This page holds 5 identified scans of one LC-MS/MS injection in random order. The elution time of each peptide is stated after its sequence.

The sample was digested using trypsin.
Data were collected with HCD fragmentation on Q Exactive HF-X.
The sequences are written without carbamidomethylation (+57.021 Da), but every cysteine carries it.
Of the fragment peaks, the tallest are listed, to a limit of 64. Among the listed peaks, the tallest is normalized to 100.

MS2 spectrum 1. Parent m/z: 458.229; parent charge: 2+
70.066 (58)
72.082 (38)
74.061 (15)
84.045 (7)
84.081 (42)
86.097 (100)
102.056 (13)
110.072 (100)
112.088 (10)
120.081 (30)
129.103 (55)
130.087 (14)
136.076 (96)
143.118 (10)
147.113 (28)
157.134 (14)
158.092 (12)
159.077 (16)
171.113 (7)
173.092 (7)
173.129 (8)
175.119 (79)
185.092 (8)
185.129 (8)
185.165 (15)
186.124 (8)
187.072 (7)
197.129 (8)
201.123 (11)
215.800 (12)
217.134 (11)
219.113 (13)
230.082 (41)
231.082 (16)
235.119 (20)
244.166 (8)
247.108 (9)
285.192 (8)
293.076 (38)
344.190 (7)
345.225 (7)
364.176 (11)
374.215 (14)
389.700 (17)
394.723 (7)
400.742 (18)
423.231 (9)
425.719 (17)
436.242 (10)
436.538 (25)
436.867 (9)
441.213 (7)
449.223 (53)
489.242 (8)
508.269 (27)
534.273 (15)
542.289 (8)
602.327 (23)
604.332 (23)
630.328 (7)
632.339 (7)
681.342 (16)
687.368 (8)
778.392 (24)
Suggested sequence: HPFMVER
Match confidence: 95%
Alternatives: none found
Interpreted peaks:
Imm-H: 110.072
y1: 175.119
Imm-P: 70.066
parent-18^2: 449.223
Imm-V: 72.082
Imm-F: 120.081
y6: 778.392
b2: 235.119
y6^2: 389.700
y5: 681.342
y4: 534.273
Imm-E: 102.056
y1-17: 158.092
b3-18: 364.176
Imm-R-17: 112.088
Imm-E-18: 84.045
Elution time: 28.0 minutes

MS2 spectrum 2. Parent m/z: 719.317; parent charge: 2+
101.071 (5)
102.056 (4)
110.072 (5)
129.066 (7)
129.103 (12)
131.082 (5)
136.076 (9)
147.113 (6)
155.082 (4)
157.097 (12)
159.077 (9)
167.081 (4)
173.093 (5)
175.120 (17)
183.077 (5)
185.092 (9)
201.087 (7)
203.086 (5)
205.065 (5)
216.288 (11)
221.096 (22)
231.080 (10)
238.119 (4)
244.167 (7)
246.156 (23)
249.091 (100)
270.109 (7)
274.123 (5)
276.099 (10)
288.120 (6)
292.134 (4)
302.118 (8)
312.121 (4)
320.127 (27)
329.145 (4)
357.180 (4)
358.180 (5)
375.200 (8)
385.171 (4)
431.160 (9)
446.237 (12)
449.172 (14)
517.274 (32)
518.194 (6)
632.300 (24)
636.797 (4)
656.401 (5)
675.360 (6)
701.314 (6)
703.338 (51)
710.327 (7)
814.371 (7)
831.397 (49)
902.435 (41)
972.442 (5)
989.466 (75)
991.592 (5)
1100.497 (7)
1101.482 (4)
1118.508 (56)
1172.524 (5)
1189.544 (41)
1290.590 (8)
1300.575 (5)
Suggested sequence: M[Oxidation]TAESAQADAAEAR
Match confidence: 99%
Alternatives: none found
Interpreted peaks:
b2: 249.091
y10: 989.466
y11: 1118.508
y7: 703.338
y8: 831.397
y12: 1189.544
y9: 902.435
y5: 517.274
b3: 320.127
y6: 632.300
y2: 246.156
a2: 221.096
y1: 175.120
b4: 449.172
y4: 446.237
b2-18: 231.080
internal-SA: 159.077
b4-18: 431.160
b2-64: 185.092
b3-18: 302.118
y3: 375.200
y13: 1290.590
y11-18: 1100.497
internal-AE: 201.087
y8-17: 814.371
internal-AES-18: 270.109
b5-18: 518.194
internal-AES: 288.120
internal-AE-18: 183.077
internal-TA: 173.093
y12-17: 1172.524
internal-SA-28: 131.082
Imm-Q: 101.071
y10-17: 972.442
b4-64: 385.171
Imm-E: 102.056
internal-TA-18: 155.082
y11-17: 1101.482
internal-ADAA: 329.145
y13-18^2: 636.797
a3: 292.134
Elution time: 24.6 minutes

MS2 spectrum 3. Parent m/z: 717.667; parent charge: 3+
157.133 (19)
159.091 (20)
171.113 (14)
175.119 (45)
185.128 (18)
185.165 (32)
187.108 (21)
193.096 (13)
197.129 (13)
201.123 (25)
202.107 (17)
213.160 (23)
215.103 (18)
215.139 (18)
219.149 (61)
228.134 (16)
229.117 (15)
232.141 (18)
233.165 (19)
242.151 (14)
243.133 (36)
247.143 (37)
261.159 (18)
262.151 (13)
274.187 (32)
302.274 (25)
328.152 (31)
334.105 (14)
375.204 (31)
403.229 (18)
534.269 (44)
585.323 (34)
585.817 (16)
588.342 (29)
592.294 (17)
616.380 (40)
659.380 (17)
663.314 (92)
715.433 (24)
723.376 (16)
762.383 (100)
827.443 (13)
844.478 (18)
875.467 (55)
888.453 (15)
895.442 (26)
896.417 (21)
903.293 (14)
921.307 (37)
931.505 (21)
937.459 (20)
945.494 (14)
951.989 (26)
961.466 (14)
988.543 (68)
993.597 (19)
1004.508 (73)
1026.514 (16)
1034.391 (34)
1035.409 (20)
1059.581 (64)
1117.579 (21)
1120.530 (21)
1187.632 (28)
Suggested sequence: ADM[Oxidation]VDDEELLELVEMEVR
Match confidence: 99%
Alternatives: none found
Interpreted peaks:
y6: 762.383
y5: 663.314
y8: 1004.508
y7: 875.467
y1: 175.119
y4: 534.269
b8: 921.307
b9: 1034.391
y2: 274.187
y9: 1117.579
y3: 403.229
b8-18: 903.293
b3: 334.105
Probably mixed in: FVQAGSEVSALLGR, 2+, precursor 717.39. Ions: y2 232.141, b2 247.143, b3 375.204, y6 616.380, y10 988.543, y11 1059.581, y12 1187.632
Elution time: 104.4 minutes

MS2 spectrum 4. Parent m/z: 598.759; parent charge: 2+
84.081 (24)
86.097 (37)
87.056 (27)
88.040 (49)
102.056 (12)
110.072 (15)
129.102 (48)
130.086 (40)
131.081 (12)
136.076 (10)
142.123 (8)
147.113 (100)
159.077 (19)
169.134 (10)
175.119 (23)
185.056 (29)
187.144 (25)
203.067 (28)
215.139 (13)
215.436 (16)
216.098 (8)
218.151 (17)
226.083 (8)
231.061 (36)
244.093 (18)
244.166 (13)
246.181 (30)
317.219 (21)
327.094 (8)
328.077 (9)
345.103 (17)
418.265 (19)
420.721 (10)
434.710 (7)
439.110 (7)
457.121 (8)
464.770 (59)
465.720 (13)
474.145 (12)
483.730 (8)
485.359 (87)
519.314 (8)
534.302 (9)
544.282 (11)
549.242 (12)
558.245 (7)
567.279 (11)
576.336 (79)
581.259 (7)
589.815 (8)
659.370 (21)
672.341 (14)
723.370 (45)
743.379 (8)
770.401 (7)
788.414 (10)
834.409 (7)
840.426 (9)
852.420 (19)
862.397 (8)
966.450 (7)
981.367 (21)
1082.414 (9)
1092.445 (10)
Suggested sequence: DDNEM[Oxidation]GTTAVK
Match confidence: 99%
Alternatives: none found
Interpreted peaks:
y1: 147.113
y6: 576.336
a1: 88.040
y1-18: 129.102
y7: 723.370
y1-17: 130.086
b2: 231.061
y2: 246.181
a2: 203.067
Imm-N: 87.056
Imm-K-17: 84.081
y3: 317.219
y7-64: 659.370
y4: 418.265
internal-GT: 159.077
y8: 852.420
internal-NE: 244.093
b3: 345.103
b4: 474.145
Imm-E: 102.056
internal-GT-28: 131.081
y8-64: 788.414
b3-17: 328.077
b3-18: 327.094
y5: 519.314
internal-NE-28: 216.098
y9^2: 483.730
internal-NE-18: 226.083
b4-17: 457.121
y9: 966.450
y8-18: 834.409
Elution time: 21.5 minutes

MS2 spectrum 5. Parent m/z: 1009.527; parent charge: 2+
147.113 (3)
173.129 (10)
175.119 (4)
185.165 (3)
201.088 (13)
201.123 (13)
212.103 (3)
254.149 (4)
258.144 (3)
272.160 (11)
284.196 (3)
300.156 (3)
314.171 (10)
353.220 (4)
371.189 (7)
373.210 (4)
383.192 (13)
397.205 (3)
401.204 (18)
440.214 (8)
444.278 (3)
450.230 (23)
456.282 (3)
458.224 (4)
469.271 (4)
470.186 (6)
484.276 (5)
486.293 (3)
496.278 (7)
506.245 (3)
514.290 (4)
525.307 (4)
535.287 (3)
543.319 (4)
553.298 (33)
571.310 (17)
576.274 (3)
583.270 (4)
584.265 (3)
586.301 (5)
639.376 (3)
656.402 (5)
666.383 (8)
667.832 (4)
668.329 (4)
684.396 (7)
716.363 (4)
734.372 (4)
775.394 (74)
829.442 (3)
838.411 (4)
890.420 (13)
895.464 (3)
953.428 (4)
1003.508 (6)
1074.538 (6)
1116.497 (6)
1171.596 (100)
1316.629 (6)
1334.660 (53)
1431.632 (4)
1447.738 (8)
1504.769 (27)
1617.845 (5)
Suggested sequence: SIAELGIYPAIDPLDSTSR
Match confidence: 99%
Alternatives: none found
Interpreted peaks:
y11: 1171.596
y7: 775.394
y12: 1334.660
b6-18: 553.298
y14: 1504.769
y4: 450.230
b4: 401.204
b6: 571.310
y8: 890.420
b2: 201.123
internal-AE: 201.088
b4-18: 383.192
b3: 272.160
a2: 173.129
internal-IAE: 314.171
y13: 1447.738
b7-18: 666.383
b7: 684.396
b5-18: 496.278
internal-AELG: 371.189
y10: 1074.538
y9: 1003.508
a7: 656.402
y11^2: 586.301
y15: 1617.845
y1: 175.119
b5: 514.290
b3-18: 254.149
y12^2 13C: 668.329
a4: 373.210
y12^2: 667.832
a5: 486.293
b8-18: 829.442
internal-ELG: 300.156
internal-LGI: 284.196
internal-PAID: 397.205
Elution time: 89.2 minutes